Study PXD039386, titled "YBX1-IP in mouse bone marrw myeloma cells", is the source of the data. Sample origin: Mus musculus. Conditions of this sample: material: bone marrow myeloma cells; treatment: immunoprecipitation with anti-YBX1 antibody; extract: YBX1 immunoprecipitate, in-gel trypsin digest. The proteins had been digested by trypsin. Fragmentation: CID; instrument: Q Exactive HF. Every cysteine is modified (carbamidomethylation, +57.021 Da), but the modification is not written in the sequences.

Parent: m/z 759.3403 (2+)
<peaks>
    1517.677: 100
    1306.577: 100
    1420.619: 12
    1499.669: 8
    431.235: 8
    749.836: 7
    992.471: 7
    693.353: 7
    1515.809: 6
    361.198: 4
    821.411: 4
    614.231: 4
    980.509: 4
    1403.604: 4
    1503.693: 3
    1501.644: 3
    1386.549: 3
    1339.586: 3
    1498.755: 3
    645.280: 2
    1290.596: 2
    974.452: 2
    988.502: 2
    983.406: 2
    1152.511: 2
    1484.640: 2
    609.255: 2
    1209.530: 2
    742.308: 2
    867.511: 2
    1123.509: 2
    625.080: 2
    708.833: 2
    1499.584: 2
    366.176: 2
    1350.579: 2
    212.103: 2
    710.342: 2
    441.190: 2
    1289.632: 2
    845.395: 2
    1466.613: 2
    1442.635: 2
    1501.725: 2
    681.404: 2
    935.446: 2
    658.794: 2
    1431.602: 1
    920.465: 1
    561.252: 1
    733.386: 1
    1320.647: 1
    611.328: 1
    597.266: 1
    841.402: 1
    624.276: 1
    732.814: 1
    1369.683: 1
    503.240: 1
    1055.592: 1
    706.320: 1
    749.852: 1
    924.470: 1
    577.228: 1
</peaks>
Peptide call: PNPGCGNQNFAWR
Posterior probability: 0.99
PTMs: only the fixed ones
Elemental formula: C65H92N22O19S
Mass error: +2.0 ppm
Matched intensity: 69%
Cleavages seen: 9 of 12
Protein match: RNA-binding protein EWS (Ewsr1, Q61545)
Residues the ladder does not order: N9-A11, W12-R13
Fragment assignments: b2 at 212.10, y2 at 361.20, b4 at 366.18, y11-NH3(2+) at 645.28, y5 at 693.35, y6 at 821.41, y7 at 935.45, y8 at 992.47, y9 at 1152.51, y10 at 1209.53, y11 at 1306.58, y12-NH3 at 1403.60, y12 at 1420.62, precursor at 1517.68